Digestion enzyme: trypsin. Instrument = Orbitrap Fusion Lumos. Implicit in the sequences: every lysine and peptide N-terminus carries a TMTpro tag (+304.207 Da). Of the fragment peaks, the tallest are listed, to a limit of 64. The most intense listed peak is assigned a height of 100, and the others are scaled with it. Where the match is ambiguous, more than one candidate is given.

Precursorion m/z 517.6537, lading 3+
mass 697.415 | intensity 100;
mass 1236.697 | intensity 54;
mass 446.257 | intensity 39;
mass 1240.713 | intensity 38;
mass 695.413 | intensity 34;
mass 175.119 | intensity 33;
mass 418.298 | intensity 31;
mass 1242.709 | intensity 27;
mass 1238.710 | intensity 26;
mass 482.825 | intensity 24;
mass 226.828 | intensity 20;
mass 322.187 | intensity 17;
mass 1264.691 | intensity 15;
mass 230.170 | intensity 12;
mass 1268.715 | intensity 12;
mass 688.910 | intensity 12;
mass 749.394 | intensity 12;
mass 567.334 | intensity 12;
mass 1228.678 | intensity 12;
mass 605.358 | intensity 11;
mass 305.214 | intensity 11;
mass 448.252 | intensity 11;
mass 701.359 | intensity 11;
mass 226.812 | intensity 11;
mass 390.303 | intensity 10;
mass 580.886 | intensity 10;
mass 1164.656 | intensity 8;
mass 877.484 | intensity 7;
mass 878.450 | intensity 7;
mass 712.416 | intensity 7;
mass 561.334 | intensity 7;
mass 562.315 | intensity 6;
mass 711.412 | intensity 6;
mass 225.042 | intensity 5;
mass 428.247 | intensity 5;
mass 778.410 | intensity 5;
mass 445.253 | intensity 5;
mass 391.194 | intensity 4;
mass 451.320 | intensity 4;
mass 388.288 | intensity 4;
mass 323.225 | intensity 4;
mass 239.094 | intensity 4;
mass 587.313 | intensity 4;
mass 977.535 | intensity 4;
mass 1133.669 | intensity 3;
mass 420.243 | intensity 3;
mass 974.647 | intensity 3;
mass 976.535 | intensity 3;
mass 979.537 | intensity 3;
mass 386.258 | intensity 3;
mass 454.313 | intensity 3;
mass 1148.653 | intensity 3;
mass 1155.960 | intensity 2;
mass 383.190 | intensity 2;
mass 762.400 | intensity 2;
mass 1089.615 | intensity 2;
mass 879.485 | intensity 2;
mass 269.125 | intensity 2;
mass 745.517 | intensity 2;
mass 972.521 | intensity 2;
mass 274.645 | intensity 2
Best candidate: IKGGPVSER
Confidence: 80%
Lower-ranked matches: LKGGPVSER (confidence 20%)
These differ only by I and L, which have the same mass.
Observed mass: 1549.939 Da
Ion assignments (top candidate):
175.12	y1
391.19	y3
587.31	y5
701.36	y7
1133.67	y8
567.33	y8++
418.30	b1
454.31	b3++
482.83	b4++
580.89	b6++
390.30	a1
305.21	tag ion